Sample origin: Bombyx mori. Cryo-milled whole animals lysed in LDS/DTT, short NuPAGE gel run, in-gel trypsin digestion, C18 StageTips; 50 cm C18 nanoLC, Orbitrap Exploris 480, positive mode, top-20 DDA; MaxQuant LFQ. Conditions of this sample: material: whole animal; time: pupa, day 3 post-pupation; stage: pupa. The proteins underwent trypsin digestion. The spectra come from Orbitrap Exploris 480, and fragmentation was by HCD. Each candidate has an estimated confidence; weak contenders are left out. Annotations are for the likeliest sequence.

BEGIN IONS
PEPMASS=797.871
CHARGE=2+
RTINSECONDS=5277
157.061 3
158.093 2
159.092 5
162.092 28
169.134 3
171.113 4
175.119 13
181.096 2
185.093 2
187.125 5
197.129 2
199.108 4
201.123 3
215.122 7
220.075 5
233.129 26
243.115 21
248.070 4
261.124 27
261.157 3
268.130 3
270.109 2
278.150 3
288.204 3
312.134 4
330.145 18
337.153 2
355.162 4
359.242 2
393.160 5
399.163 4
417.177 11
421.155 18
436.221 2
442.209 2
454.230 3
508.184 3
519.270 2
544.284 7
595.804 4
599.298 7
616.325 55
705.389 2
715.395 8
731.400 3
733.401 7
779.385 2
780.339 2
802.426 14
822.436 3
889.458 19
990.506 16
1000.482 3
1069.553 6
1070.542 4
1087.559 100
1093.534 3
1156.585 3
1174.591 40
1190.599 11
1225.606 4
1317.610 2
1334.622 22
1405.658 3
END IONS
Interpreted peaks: 175.119 is y1 +R, 288.204 is y2 +I, 359.242 is y3 +A, 519.270 is y4 +C[+57.0215], 616.325 is y5 +P, 715.395 is y6 +V, 802.426 is y7 +S, 889.458 is y8 +S, 990.506 is y9 +T, 1087.559 is y10 +P, 544.284 is y10 2+, 1174.591 is y11 +S, 1334.622 is y12 +C[+57.0215], 1405.658 is y13 +A, 261.124 is b2 +[+42.0106]-FA, 421.155 is b3 +C[+57.0215], 508.184 is b4 +S, 158.093 is y1-NH3, 599.298 is y5-NH3, 1069.553 is y10-H2O, 1070.542 is y10-NH3, 1156.585 is y11-H2O, 243.115 is b2-H2O, 162.092 is a1, 233.129 is a2, 393.160 is a3, 169.134 is int(VP-CO), 171.113 is int(PT-CO), 181.096 is int(PT-H2O), 185.093 is int(SP), 197.129 is int(VP), 199.108 is int(PT), 220.075 is int(C[+57.0215]S-CO), 248.070 is int(C[+57.0215]S)
Interpretation: [+42.0106]-FAC[+57.0215]SPTSSVPC[+57.0215]AIR
Match confidence: 85%
Other possibilities: n/a
Modifications: acetylation on the N-terminus, carbamidomethylation on C3 and carbamidomethylation on C11 | Molecular formula: C67H107N19O22S2 | Calculated monoisotopic mass: 1593.7279 Da